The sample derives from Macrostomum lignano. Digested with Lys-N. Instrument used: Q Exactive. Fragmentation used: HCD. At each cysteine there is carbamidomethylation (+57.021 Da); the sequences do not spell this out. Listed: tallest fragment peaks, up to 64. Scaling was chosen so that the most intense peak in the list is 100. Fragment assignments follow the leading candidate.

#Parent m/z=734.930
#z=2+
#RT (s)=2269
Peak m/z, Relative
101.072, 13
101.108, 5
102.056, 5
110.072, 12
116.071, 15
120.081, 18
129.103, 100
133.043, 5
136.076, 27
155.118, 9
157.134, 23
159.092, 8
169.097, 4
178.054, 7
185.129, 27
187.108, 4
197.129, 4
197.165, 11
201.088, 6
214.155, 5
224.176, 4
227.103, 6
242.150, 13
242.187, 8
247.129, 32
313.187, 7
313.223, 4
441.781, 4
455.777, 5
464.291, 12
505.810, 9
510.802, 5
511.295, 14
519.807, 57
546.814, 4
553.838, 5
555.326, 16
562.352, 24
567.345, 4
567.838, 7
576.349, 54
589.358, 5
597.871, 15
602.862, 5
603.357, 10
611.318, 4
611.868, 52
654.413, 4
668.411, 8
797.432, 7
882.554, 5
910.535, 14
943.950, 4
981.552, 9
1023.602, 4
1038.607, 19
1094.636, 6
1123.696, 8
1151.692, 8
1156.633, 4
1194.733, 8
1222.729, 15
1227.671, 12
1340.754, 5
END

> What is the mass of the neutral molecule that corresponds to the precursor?
The expression (m/z − 1.00728) × 2 evaluates to 1467.845 Da.

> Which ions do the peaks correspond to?
247.129 -> y2, 1156.633 -> y11, 1227.671 -> y12, 1340.754 -> y13, 242.187 -> b2, 313.223 -> b3, 455.777 -> b9++, 1038.607 -> b10, 519.807 -> b10++, 1151.692 -> b11, 576.349 -> b11++, 1222.729 -> b12, 611.868 -> b12++, 668.411 -> b13++, 224.176 -> b2-H2O, 510.802 -> b10-H2O++, 511.295 -> b10-NH3++, 567.345 -> b11-H2O++, 567.838 -> b11-NH3++, 602.862 -> b12-H2O++, 603.357 -> b12-NH3++, 101.108 -> a1, 1123.696 -> a11, 1194.733 -> a12, 157.134 -> LA-CO internal, 185.129 -> LA internal, 214.155 -> LQ-CO internal, 242.150 -> LQ internal, 313.187 -> ALQ internal, 101.072 -> imm(Q), 102.056 -> imm(E)

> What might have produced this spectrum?
KLAGERAALQLALD 0.99

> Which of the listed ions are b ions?
b2, b3, b9, b10, b11, b12 and b13.

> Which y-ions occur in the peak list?
y2, y11, y12 and y13.

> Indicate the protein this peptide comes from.
LTD domain-containing protein (BOX15_Mlig000490g2, A0A267EIU1), residues 167 to 180 (other genes whose proteins hold it: 4).